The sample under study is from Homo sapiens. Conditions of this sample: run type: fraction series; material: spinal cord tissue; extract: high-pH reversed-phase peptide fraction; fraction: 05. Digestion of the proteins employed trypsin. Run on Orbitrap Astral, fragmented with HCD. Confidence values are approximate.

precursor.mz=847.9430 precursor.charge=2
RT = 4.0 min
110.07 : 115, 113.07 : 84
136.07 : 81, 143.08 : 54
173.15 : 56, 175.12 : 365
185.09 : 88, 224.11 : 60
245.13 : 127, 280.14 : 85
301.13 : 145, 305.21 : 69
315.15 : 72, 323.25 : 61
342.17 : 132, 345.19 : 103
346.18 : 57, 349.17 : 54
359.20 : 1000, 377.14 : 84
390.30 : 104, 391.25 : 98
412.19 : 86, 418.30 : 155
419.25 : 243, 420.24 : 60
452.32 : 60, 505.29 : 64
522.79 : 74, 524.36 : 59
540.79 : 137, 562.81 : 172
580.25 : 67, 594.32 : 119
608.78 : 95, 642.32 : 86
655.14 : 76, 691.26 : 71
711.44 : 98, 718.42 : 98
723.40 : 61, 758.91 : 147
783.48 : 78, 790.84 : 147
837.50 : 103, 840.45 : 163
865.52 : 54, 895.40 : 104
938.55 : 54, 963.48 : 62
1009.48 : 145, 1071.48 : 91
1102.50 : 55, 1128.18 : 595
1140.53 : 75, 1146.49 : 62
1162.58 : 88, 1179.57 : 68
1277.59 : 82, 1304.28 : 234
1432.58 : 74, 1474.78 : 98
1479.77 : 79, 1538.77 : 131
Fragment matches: 110.07 imm(H) | 136.07 imm(Y) | 175.12 y1 | 245.13 y2-NH3 | 305.21 intact tag | 342.17 y3-NH3 | 359.20 y3 | 390.30 a1 | 412.19 YFT internal | 418.30 b1 | 562.81 b7 2+ | 718.42 b3 | 1140.53 y10 | 1277.59 y11
Candidate sequences:
#1 (+304.21)-IHYFTGTPDPSR [very high]
Modifications: a TMTpro tag on the N-terminus
Error: -2.0 ppm
Explained intensity: 34%
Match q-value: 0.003
Source protein: Secernin-1 (SCRN1, Q12765)
Position in protein: 291-302
Protein's organism: Homo sapiens